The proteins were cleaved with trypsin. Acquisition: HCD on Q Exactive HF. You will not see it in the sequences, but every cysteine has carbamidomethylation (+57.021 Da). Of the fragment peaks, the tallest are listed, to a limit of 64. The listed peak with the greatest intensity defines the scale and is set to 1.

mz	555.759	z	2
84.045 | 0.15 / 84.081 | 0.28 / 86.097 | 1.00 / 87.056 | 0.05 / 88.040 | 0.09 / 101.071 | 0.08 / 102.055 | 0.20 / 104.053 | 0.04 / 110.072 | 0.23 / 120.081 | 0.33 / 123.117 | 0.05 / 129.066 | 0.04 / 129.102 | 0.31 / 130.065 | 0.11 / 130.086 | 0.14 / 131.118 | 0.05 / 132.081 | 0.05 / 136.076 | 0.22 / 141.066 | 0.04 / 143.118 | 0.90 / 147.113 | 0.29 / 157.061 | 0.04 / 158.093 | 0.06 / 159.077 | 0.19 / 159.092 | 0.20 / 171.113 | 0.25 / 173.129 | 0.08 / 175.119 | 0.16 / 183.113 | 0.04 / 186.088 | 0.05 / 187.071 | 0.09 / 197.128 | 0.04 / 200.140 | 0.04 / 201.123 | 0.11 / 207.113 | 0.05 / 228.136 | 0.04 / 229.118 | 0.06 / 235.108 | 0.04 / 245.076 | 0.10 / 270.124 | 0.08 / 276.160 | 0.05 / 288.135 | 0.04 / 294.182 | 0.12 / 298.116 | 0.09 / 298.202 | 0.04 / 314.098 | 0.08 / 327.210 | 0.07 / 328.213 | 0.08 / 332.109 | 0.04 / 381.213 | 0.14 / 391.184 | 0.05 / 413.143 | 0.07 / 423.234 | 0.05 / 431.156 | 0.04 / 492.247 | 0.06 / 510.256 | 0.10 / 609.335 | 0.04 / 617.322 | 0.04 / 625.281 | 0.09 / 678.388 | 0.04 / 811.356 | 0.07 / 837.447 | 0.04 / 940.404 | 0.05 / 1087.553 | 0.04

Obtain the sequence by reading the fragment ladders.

Precursor: m/z 555.759; charge: 2+; neutral mass: 1109.503 Da.

The y series is read from the C-terminus and starts from water plus a proton (19.018):
y1 147.113: +128.095 = K
y2 294.182: +147.069 = F
y3 381.213: +87.031 = S
y4 510.256: +129.043 = E
y5 625.281: +115.025 = D
y6 811.356: +186.075 = W
y7 940.404: +129.048 = E
Whole peptide (MH+) minus the last y ion: 170.11 = a gap that may be A + V, or G + L/I (this step gives no order)

Sequence with mass gaps: (170.11 Da)EWDESFK.

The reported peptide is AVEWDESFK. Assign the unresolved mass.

170.11: AV, 170.106 by calculation
The whole peptide comes to 1109.503 Da, against 1109.503 measured.

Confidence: 99%
Fragment annotation:
84.045,E-H2O immonium
84.081,K-NH3 immonium
88.040,D immonium
102.055,E immonium
120.081,F immonium
129.102,y1-H2O
130.086,y1-NH3
143.118,a2
147.113,y1
159.092,W immonium
171.113,b2
294.182,y2
314.098,int(DES-H2O)
332.109,int(DES)
381.213,y3
413.143,int(EWD-H2O)
431.156,int(EWD)
492.247,y4-H2O
510.256,y4
625.281,y5
811.356,y6
940.404,y7